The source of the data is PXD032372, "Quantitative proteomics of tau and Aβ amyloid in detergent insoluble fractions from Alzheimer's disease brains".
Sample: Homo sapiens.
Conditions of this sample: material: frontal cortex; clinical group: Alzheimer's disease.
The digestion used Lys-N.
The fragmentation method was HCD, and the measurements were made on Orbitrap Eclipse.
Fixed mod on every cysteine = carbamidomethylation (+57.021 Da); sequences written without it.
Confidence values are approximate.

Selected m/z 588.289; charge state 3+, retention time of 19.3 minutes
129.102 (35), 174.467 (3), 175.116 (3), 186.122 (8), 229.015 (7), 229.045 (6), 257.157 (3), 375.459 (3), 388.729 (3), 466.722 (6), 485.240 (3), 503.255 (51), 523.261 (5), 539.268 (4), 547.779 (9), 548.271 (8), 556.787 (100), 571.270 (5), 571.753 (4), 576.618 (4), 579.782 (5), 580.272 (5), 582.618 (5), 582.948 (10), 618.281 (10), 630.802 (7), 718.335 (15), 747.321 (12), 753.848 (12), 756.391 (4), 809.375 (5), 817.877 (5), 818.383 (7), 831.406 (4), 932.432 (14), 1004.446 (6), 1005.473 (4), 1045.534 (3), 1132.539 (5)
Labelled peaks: 175.12 (y1 +R), 503.26 (y5), 618.28 (y6 +D), 747.32 (y7 +E), 932.43 (y9 +GK), 466.72 (y9^2+), 1045.53 (y10 +I), 523.26 (y10^2+), 1132.54 (y11 +S), 753.85 (y15^2+), 817.88 (y16^2+ +Q), 257.16 (b2 +KQ), 718.34 (b7), 831.41 (b8 +I), 630.80 (b12^2+), 485.24 (y5-18), 809.38 (y16-17^2+), 582.62 (parent-17^3+), 186.12 (int GK), 582.95 (parent-17^3+ isotope), 818.38 (y16^2+ isotope)
Likeliest peptide: KQADSTSIGKEDPGSSR
Chance of being right: 99%
Modifications: none | Chemical formula: C70H119N23O30 | Calculated mass: 1761.8493 Da | Intensity explained: 47% | Bond coverage: 9 of 16 | Protein: G protein-regulated inducer of neurite outgrowth 1 (GPRIN1, Q7Z2K8) | Protein positions: 159-175 | Order not fixed by the main ion series: A3-T6, G9-K10, P13-S16